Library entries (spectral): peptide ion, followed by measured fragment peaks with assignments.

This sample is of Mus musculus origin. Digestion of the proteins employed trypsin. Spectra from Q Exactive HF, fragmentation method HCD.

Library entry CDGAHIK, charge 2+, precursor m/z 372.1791
525.314  100 = y5+
131.027  98
266.125  87 = int GAH
191.048  54 = a2+
110.072  47 = immonium H
263.161  44 = y5++
147.113  42 = y1+
640.341  41 = y6+
219.043  39 = b2+
130.086  31 = y1-NH3+
379.207  31 = int GAHI
397.257  30 = y3+
260.197  27 = y2+
174.022  26
129.102  26 = y1-H2O+
381.151  24 = int DGAH
251.151  24 = int HI
356.071  19
320.674  18 = y6++
286.010  18
146.027  17
494.236  15
217.908  15
120.081  15
223.155  13 = int HI-CO
248.114  13
226.119  13
468.293  12 = y4+
351.213  12
363.666  11 = p-NH3++
276.064  11 = b3+
173.038  11
202.017  10
484.163  9 = b5+
285.010  9
622.331  9 = y6-H2O+
467.136  8
136.076  8
490.276  8
355.070  8
466.232  7
301.321  7
209.104  7 = int AH
199.132  7
466.153  6 = b5-H2O+
217.935  6
311.669  6 = y6-H2O++
353.156  6
449.123  6
456.166  6 = a5+
363.141  6
354.662  6
322.188  5 = int AHI
156.077  5
301.096  5
363.179  5
234.651  5 = y4++
101.072  4
357.069  4
259.039  4
201.125  4
315.674  4
476.229  4
282.151  4
Probability correct: 0.99

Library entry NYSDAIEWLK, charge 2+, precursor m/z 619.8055
250.118  100 = a2+
136.076  62 = immonium Y
961.498  51 = y8+
129.102  51 = y1-H2O+
147.113  34 = y1+
216.100  29
120.081  23
233.092  23
278.113  20 = b2+
130.086  17 = y1-NH3+
446.276  17 = y3+
216.127  16
751.395  16
759.441  15 = y6+
874.471  15 = y7+
575.320  14 = y4+
903.363  13
301.322  13
260.196  13 = y2+
902.366  13
102.055  13 = immonium E
822.437  13
199.180  12
537.305  12
110.072  11
688.406  11 = y5+
1134.549  10
261.087  10 = b2-NH3+
636.371  9
390.236  9
815.431  9
516.231  8
146.060  8
187.108  7
921.372  7
702.312  7
191.081  7
541.238  7
157.097  7
920.376  7
211.144  6
657.353  6
409.206  6
429.204  6
300.157  5 = int DAI
557.312  5 = y4-H2O+
183.149  5
201.123  5
303.202  5
187.071  5 = int DA
234.143  5
159.092  5 = immonium W
648.342  5
243.134  5 = int IE
104.053  5
672.280  4
159.076  4 = int DA-CO
274.104  4 = int SDA
971.487  4
215.138  4 = int IE-CO
169.097  4
774.328  4
365.143  4 = b3+
223.108  4
Probability correct: 0.99

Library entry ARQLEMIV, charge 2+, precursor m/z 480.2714
729.370  100 = b6+
598.331  81 = b5+
143.118  63
120.081  27
701.375  27 = a6+
118.086  26 = y1+
104.053  25 = immonium M
969.550  22
814.461  22 = a7+
129.102  21
147.113  21
201.123  18
130.086  18
842.454  17 = b7+
136.076  16
110.072  14
171.113  12
231.170  12 = y2+
159.113  11
231.097  10
570.332  9 = a5+
202.082  9
301.340  9
102.055  8 = immonium E
898.512  8
485.277  8
217.136  7
516.261  7
469.288  6 = b4+
283.139  6
174.087  5
258.144  5
310.177  5
200.139  5
187.108  5
457.242  5
841.457  5
797.455  5
609.294  5
515.757  5
301.150  4
141.102  4
129.066  4
177.102  4
197.128  4
578.327  4
184.072  4
626.834  4
157.061  4
471.266  4 = p-H2O++
284.124  4
318.677  4
245.131  4
618.346  3
211.119  3 = b2-NH3+
299.669  3 = b5++
534.810  3
635.349  3
718.387  3
581.302  3 = b5-NH3+
301.298  3
228.145  3 = b2+
101.071  3 = immonium Q
183.112  3
Probability correct: 0.98